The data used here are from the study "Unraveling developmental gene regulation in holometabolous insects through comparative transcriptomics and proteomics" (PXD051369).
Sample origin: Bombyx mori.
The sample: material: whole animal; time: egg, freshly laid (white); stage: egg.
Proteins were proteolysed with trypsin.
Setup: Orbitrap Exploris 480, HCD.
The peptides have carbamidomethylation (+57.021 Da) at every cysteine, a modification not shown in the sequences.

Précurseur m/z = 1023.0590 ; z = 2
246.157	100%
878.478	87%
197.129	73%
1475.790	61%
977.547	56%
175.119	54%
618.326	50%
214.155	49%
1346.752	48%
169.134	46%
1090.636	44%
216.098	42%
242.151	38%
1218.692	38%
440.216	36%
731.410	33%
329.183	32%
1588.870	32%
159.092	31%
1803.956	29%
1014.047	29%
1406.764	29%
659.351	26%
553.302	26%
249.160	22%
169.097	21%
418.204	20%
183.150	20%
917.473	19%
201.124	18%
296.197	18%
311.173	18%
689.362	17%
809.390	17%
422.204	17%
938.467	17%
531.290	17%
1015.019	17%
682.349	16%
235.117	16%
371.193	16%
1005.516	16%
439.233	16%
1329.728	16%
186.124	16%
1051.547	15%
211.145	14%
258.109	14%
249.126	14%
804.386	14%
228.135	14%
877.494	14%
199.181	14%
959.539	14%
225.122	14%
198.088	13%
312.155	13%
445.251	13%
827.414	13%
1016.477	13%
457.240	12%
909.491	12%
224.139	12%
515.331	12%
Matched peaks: 175.12 is y1, 246.16 is y2, 418.20 is y4, 531.29 is y5, 618.33 is y6, 731.41 is y7, 878.48 is y8, 977.55 is y9, 1090.64 is y10, 1218.69 is y11, 1346.75 is y12, 1475.79 is y13, 1588.87 is y14, 1803.96 is y16, 242.15 is b2, 329.18 is b3, 457.24 is b4, 827.41 is b7, 959.54 is y9-H2O, 1329.73 is y12-NH3, 224.14 is b2-H2O, 225.12 is b2-NH3, 311.17 is b3-H2O, 312.16 is b3-NH3, 439.23 is b4-H2O, 440.22 is b4-NH3, 553.30 is b5-NH3, 682.35 is b6-NH3, 938.47 is b8-NH3, 1051.55 is b9-NH3, 214.16 is a2, 1014.05 is precursor-H2O 2+, 198.09 is int. SQ-H2O, 201.12 is int. LS, 216.10 is int. SQ, 258.11 is int. EQ, 371.19 is int. QLE
Top candidate: QLSQLEQQLVFLSLGN[+0.9840]AR
Chance of being right: 99%
Modifications: deamidation on N16 | Calculated mass: 2044.0953 Da | Mass error: +4.0 ppm | Explained intensity: 68% | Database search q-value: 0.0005